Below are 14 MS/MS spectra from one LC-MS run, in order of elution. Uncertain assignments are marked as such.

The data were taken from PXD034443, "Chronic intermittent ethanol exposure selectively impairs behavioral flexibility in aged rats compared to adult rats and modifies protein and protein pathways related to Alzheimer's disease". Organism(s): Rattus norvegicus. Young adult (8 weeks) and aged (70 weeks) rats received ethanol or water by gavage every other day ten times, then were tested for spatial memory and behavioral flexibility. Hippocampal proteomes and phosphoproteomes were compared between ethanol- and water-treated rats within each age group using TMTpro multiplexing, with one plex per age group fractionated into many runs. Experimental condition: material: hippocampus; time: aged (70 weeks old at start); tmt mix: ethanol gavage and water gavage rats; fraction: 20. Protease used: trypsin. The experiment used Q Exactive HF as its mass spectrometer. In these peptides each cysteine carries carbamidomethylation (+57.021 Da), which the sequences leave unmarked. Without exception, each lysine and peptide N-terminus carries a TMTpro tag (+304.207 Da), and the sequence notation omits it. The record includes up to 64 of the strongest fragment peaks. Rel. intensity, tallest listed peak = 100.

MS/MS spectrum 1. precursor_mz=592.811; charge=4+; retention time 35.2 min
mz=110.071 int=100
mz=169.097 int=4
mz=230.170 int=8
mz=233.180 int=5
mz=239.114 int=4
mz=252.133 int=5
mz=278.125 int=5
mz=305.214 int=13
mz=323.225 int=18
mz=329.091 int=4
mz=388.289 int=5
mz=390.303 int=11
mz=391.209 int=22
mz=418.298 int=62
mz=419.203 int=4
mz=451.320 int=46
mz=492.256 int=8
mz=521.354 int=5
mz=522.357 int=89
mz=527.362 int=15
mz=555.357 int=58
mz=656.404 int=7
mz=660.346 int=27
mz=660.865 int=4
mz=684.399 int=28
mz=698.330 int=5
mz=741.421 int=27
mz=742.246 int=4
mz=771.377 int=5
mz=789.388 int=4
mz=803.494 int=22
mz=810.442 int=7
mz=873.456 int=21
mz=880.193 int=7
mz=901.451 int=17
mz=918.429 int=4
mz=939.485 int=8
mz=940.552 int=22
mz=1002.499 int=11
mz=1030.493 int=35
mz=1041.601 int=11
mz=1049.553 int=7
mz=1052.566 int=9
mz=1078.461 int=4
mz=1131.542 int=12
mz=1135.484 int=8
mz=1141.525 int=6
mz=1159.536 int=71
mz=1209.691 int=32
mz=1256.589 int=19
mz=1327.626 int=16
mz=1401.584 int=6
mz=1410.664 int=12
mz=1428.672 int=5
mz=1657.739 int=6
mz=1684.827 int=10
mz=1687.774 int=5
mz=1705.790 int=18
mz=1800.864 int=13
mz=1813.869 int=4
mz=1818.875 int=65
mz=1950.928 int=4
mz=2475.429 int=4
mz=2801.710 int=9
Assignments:
451.320  y1+
522.357  y2+
803.494  y5+
940.552  y6+
1041.601  y7+
1209.691  y9+
1684.827  y13+
1813.869  y14+
1950.928  y15+
418.298  b1+
555.357  b2+
684.399  b3+
741.421  b4+
901.451  b5+
1030.493  b6+
1159.536  b7+
1256.589  b8+
1327.626  b9+
1428.672  b10+
660.865  y10-H2O++
1141.525  b7-H2O+
1410.664  b10-H2O+
390.303  a1+
527.362  a2+
656.404  a3+
873.456  a5+
1002.499  a6+
1131.542  a7+
169.097  int(PA)
239.114  int(TH)
419.203  int(HN[-17.0265]AL)
110.071  imm(H)
305.214  whole tag
What it could be:
1) IHEGCEEPATHN[-17.0265]ALAK, 0.70

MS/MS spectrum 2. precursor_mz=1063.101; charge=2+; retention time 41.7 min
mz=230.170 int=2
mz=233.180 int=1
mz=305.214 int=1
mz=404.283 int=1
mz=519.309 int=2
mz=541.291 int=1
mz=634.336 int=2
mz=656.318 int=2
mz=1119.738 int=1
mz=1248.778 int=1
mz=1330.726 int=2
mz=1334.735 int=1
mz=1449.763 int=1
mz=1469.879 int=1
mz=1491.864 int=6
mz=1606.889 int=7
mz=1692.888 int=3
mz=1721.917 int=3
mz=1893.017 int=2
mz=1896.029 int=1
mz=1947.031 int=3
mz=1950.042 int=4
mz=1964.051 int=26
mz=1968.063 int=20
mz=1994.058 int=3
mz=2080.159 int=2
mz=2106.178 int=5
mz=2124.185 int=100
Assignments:
1248.778  y5+
1491.864  y7+
1606.889  y8+
1721.917  y9+
404.283  b1+
519.309  b2+
634.336  b3+
305.214  whole tag
What it could be:
1) VDDNEETIKK, carrying a sodium ion in place of a proton (+21.982 Da) at an undetermined site, 0.40

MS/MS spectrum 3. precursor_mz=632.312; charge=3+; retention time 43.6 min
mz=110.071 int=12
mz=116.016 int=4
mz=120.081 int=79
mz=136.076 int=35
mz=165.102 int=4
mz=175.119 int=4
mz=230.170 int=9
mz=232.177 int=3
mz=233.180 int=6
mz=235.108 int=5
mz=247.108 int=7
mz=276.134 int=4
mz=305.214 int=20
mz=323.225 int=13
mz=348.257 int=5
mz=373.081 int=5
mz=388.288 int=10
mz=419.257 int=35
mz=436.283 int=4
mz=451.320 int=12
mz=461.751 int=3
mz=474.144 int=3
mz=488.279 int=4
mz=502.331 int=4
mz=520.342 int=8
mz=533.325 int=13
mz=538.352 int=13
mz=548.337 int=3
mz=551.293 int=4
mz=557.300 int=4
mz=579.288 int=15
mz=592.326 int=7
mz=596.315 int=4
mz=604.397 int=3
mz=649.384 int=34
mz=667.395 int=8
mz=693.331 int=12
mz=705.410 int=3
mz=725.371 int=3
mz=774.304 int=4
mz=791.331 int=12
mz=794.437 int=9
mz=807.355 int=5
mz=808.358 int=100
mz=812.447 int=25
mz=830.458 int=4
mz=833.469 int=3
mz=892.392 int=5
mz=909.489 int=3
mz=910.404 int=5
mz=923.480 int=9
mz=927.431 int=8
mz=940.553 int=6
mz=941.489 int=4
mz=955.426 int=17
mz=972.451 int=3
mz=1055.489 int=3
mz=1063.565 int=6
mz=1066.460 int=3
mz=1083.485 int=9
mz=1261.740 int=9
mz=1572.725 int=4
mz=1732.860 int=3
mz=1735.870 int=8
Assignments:
451.320  y1+
538.352  y2+
649.384  y3+
812.447  y4+
419.257  b1+
579.288  b2+
693.331  b3+
808.358  b4+
955.426  b5+
1083.485  b6+
520.342  y2-H2O+
794.437  y4-H2O+
923.480  y5-NH3+
461.751  y5-H2O++
791.331  b4-NH3+
1066.460  b6-NH3+
551.293  a2+
927.431  a5+
1055.489  a6+
276.134  int(FQ)
120.081  imm(F)
136.076  imm(Y)
305.214  whole tag
What it could be:
1) NCNDFQYE[-18.0106]SK, 0.55
2) NCNDFQYES[-18.0106]K, 0.20

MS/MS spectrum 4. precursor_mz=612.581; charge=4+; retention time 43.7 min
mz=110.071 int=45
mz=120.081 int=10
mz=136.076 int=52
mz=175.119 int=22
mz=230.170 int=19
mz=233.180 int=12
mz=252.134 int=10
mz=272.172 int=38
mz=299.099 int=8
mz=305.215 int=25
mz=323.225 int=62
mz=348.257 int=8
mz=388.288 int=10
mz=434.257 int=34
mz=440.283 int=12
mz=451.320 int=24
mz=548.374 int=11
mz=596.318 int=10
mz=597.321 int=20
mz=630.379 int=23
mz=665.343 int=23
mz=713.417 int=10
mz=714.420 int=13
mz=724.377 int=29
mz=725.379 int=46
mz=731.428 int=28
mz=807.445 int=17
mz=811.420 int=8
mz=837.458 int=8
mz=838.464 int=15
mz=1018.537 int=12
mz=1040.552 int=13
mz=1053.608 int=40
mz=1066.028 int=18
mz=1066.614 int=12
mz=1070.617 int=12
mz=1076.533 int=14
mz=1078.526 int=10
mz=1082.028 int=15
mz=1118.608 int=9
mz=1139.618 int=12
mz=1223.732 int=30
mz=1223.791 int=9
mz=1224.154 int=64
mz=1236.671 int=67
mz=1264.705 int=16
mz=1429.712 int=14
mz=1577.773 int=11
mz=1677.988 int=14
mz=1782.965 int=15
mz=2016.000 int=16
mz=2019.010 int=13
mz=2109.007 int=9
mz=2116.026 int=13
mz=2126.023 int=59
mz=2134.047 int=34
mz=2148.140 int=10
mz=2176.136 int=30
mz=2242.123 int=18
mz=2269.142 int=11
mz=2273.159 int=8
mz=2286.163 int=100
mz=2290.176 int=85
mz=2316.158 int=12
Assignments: none made
What it could be: unassigned

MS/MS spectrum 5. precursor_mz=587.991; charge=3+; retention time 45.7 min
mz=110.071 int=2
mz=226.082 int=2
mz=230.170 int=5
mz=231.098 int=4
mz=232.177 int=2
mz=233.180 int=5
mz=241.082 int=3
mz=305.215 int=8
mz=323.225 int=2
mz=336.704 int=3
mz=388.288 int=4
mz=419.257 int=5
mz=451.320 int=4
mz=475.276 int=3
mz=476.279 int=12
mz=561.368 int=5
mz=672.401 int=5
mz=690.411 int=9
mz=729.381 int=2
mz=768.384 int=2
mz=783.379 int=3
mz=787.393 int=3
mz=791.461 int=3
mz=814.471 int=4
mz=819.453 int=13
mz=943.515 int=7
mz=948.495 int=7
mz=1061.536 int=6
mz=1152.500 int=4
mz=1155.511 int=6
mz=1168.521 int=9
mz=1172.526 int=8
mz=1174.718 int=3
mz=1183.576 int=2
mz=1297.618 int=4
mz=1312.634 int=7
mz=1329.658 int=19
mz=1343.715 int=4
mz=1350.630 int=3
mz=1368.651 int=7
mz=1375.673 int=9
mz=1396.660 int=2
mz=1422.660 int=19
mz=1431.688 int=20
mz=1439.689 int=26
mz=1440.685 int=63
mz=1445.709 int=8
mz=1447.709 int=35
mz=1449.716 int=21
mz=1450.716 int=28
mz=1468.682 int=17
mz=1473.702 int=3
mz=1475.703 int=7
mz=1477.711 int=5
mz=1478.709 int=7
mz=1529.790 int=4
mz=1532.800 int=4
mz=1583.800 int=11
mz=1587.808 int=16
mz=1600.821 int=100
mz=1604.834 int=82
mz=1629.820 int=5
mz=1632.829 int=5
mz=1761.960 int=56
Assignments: none made
What it could be: no reliable match

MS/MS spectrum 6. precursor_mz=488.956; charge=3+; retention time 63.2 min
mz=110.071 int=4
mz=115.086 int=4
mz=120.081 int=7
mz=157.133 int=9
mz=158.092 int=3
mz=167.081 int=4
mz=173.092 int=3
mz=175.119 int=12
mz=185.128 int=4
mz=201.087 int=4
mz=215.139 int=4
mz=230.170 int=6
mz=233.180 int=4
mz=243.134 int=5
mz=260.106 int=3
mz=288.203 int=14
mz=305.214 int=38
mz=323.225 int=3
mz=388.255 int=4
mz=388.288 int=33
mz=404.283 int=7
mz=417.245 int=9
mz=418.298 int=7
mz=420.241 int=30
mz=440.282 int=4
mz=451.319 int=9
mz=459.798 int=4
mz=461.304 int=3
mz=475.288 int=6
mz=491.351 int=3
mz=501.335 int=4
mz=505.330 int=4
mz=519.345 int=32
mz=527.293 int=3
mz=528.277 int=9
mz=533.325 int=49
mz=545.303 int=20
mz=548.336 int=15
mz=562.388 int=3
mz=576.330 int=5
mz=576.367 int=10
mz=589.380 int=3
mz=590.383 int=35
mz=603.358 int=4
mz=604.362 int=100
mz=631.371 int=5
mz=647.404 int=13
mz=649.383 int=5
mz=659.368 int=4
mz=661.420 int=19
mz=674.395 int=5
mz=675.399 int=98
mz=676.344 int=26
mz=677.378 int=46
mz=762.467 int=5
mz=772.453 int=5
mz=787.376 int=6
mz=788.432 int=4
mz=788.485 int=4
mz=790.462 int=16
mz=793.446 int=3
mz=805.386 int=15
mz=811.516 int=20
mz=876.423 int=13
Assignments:
451.319  y1+
548.336  y2+
677.378  y3+
790.462  y4+
420.241  b1+
533.325  b2+
604.362  b3+
675.399  b4+
788.485  b5+
659.368  y3-H2O+
772.453  y4-H2O+
505.330  a2+
576.367  a3+
647.404  a4+
157.133  int(LA-CO)
185.128  int(LA)
215.139  int(LE-CO)
243.134  int(LE)
305.214  whole tag
What it could be:
1) DLAALED[-18.0106]K, 0.85

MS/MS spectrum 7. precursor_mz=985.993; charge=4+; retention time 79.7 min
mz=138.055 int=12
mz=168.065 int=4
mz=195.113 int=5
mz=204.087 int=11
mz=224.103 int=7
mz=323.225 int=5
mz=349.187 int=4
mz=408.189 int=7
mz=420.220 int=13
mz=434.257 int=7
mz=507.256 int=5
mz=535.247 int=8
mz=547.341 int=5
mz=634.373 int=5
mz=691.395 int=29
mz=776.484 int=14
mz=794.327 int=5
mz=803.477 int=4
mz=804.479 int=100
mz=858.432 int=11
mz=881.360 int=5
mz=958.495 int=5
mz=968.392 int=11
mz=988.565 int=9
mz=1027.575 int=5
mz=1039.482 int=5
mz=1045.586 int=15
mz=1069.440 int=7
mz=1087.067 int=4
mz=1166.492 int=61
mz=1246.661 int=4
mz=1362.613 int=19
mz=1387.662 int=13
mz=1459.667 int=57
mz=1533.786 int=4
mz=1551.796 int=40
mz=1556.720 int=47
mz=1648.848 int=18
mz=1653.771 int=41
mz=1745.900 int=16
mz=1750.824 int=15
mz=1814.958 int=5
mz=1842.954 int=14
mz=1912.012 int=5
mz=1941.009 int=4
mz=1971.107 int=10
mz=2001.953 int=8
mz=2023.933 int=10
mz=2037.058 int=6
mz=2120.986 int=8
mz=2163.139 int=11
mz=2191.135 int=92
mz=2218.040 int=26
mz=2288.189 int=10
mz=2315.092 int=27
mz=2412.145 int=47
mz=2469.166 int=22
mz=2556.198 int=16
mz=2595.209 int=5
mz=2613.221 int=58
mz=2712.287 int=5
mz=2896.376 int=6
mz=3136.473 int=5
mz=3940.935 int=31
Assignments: none made
What it could be: no confident match

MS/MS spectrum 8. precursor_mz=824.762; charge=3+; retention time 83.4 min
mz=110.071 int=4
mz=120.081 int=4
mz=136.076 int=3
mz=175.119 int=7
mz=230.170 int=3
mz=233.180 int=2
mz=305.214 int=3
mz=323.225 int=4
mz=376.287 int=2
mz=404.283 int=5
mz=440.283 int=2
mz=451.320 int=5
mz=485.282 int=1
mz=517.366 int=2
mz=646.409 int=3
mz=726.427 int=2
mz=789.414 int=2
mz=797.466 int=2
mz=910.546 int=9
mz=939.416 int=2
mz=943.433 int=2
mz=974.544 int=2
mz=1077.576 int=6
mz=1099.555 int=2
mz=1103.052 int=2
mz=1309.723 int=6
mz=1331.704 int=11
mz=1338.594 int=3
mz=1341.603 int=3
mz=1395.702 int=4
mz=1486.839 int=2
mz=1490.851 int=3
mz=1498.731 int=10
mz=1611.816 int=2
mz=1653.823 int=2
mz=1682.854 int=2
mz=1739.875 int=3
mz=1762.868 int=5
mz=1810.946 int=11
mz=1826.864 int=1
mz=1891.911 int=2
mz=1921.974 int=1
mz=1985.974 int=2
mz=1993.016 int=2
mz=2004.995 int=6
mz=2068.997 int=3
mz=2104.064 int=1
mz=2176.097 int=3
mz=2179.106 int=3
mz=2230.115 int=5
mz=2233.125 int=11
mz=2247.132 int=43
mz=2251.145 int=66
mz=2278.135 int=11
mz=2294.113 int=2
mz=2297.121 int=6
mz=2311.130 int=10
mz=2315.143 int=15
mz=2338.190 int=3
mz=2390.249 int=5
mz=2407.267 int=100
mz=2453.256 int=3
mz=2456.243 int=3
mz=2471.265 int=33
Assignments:
175.119  y1+
974.544  y9+
1826.864  y17+
2068.997  y19+
404.283  b1+
517.366  b2+
646.409  b3+
1099.555  b7+
1498.731  b11+
1611.816  b12+
1682.854  b13+
1739.875  b14+
1985.974  b16+
726.427  y7-CH4SO+
797.466  y8-CH4SO+
910.546  y9-CH4SO+
1309.723  y13-CH4SO+
1762.868  y17-CH4SO+
1891.911  y18-CH4SO+
2004.995  y19-CH4SO+
1921.974  b16-CH4SO+
1993.016  b17-CH4SO+
376.287  a1+
305.214  whole tag
What it could be:
1) VIESTQDLGNDLAGVM[+15.9949]ALQR + a sodium ion in place of a proton (+21.982 Da) (site open), 0.40

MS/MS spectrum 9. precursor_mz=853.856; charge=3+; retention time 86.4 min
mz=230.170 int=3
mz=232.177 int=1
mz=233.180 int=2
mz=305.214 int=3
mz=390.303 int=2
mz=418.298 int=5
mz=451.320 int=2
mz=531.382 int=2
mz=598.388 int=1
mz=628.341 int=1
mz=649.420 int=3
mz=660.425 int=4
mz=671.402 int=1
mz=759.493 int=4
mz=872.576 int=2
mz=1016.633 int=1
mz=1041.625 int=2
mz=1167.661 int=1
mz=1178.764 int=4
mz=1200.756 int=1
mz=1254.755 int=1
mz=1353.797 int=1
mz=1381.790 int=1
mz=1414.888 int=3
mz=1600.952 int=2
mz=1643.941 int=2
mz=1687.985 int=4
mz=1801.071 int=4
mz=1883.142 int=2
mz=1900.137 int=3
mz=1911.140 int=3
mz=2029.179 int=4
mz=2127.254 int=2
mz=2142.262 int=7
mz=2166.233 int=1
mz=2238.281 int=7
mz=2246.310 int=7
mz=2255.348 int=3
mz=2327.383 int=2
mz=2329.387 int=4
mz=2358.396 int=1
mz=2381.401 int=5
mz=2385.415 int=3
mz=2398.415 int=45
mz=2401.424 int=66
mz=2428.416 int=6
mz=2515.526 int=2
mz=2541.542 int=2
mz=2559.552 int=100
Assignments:
451.320  y1+
649.420  y3+
1178.764  y5+
1600.952  y9+
1687.985  y10+
1801.071  y11+
1900.137  y12+
2029.179  y13+
2142.262  y14+
418.298  b1+
531.382  b2+
660.425  b3+
759.493  b4+
872.576  b5+
1016.633  b7+
1167.661  b8+
1381.790  b10+
1911.140  b12+
390.303  a1+
1353.797  a10+
1883.142  a12+
2559.552  p+
305.214  whole tag
What it could be:
1) LLEVLSGETLPKPTK with a sodium ion in place of a proton (+21.982 Da); the site is not settled, 0.90

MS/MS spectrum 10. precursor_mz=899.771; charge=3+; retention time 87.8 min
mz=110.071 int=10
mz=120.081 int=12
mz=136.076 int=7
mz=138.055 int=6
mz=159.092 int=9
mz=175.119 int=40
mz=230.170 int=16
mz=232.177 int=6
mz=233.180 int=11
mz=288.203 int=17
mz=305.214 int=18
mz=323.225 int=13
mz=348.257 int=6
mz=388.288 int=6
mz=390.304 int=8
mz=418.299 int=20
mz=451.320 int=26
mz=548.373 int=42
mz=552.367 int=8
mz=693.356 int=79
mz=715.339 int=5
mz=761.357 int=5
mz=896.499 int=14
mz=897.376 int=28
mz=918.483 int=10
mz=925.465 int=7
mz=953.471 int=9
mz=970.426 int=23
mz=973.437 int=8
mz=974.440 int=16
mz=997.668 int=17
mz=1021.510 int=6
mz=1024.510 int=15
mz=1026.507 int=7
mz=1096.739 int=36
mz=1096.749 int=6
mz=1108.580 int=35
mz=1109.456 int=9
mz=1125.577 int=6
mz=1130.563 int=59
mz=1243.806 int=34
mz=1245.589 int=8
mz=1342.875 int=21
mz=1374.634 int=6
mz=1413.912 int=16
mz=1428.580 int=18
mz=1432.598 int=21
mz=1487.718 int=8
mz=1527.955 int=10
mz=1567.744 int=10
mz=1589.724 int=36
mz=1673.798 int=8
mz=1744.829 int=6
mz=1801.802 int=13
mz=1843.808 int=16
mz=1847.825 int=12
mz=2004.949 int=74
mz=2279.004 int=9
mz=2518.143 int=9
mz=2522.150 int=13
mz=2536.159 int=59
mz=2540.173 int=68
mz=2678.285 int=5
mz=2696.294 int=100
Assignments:
451.320  y1+
552.367  y2+
896.499  y5+
1108.580  y7+
1245.589  y8+
1374.634  y9+
1487.718  y10+
1673.798  y11+
1744.829  y12+
2004.949  y14+
418.299  b1+
693.356  b3+
953.471  b5+
1024.510  b6+
1589.724  b10+
1801.802  b12+
390.304  a1+
136.076  imm(Y)
159.092  imm(W)
305.214  whole tag
What it could be:
1) ICDPYAWLEDPDSEQTK, carrying a sodium ion in place of a proton (+21.982 Da) at an undetermined site, 0.90

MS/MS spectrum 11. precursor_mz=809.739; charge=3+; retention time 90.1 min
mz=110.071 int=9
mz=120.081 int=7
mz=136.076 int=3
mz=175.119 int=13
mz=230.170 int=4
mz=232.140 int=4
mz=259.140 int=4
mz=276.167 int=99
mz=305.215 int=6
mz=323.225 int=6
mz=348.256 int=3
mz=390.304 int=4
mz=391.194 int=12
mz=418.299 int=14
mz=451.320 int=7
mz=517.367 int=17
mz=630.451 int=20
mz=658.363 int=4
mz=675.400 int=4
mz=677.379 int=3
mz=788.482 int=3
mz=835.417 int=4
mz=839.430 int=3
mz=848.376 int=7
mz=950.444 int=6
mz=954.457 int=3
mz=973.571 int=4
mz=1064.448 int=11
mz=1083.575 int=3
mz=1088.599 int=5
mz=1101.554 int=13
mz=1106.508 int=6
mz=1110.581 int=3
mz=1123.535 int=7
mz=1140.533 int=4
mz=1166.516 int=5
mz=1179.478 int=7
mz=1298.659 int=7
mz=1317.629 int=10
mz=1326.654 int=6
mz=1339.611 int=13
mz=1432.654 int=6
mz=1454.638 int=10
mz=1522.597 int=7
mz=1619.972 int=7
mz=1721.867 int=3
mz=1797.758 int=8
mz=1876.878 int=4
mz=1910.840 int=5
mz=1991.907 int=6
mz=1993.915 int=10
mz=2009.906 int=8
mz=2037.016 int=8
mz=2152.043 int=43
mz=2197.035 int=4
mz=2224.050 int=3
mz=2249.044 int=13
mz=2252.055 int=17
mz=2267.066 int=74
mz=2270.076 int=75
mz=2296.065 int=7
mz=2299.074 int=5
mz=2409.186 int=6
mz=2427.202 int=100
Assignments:
175.119  y1+
276.167  y2+
391.194  y3+
1101.554  y10+
1317.629  y12+
1454.638  y13+
1797.758  y16+
1910.840  y17+
2009.906  y18+
418.299  b1+
517.367  b2+
630.451  b3+
973.571  b6+
1110.581  b7+
1326.654  b9+
1721.867  b13+
2037.016  b16+
2152.043  b17+
259.140  y2-NH3+
1991.907  y18-H2O+
390.304  a1+
1298.659  a9+
2427.202  p+
305.215  whole tag
What it could be:
1) LVLPMDDSEPALNSLDDTR with a sodium ion in place of a proton (+21.982 Da); the site is not settled, 0.90

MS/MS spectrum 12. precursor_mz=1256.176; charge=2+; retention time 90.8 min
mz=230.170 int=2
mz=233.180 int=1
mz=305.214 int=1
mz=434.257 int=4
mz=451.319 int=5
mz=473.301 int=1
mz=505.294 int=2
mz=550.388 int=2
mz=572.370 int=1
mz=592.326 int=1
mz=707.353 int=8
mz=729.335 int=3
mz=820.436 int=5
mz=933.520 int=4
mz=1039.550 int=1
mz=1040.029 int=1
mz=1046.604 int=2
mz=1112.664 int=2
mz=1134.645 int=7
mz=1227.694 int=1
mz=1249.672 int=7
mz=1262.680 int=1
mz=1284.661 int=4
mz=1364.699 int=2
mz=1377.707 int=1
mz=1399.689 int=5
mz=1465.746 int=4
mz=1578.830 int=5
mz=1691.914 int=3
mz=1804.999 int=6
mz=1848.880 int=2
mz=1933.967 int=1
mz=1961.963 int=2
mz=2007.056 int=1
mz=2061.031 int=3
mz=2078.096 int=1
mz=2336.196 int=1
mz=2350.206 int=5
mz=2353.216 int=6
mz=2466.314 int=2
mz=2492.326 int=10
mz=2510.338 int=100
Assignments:
451.319  y1+
550.388  y2+
1112.664  y7+
1249.672  y8+
1364.699  y9+
1465.746  y10+
1578.830  y11+
1691.914  y12+
1804.999  y13+
2007.056  y15+
2078.096  y16+
1039.550  y16++
434.257  b1+
505.294  b2+
592.326  b3+
707.353  b4+
820.436  b5+
933.520  b6+
1046.604  b7+
1262.680  b9+
1399.689  b10+
1848.880  b14+
1961.963  b15+
2061.031  b16+
1933.967  a15+
305.214  whole tag
What it could be:
1) EASDIILTDDNFTSIVK + a sodium ion in place of a proton (+21.982 Da) (site open), 0.90

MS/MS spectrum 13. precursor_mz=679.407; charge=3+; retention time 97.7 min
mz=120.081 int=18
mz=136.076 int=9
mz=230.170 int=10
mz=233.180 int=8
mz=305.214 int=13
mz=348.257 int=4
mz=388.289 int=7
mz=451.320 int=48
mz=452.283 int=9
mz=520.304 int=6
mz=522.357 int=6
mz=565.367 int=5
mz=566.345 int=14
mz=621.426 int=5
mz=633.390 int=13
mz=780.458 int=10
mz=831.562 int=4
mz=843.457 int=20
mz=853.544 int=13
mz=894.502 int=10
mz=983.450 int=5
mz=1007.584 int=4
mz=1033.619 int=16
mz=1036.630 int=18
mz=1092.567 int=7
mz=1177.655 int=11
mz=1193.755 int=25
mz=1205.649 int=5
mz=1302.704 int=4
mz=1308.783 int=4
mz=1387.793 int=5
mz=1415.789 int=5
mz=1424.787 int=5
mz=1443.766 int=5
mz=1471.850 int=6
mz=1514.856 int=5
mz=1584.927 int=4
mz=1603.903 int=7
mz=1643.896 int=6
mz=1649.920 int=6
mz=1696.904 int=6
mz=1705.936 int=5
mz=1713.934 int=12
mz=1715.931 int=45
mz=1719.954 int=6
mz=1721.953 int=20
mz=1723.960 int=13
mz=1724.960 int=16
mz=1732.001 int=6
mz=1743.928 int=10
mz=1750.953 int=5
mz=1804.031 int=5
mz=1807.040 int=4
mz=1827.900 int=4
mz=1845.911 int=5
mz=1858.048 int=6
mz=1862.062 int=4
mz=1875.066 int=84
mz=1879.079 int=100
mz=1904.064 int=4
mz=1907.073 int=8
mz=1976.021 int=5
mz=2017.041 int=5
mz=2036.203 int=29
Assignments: none made
What it could be: unassigned

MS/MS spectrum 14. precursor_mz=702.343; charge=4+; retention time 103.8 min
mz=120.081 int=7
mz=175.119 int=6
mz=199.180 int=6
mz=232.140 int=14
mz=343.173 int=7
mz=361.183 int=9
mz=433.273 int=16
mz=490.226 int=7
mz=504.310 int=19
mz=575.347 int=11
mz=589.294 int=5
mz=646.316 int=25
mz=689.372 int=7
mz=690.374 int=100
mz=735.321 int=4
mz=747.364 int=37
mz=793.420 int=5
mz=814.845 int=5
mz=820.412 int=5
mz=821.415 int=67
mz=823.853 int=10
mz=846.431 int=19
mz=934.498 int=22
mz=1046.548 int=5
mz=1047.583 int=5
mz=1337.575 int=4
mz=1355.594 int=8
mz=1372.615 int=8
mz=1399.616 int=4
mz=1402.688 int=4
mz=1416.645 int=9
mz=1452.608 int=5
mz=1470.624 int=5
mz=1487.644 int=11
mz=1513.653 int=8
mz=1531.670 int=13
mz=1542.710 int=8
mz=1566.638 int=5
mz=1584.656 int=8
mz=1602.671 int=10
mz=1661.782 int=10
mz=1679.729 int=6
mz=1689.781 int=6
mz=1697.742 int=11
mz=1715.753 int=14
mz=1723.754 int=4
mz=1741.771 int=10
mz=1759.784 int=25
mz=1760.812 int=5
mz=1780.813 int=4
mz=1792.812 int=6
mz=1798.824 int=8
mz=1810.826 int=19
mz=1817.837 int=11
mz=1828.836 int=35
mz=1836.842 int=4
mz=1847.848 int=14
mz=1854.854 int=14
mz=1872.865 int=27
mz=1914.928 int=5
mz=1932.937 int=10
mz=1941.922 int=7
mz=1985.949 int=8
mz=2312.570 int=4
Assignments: none made
What it could be: not identified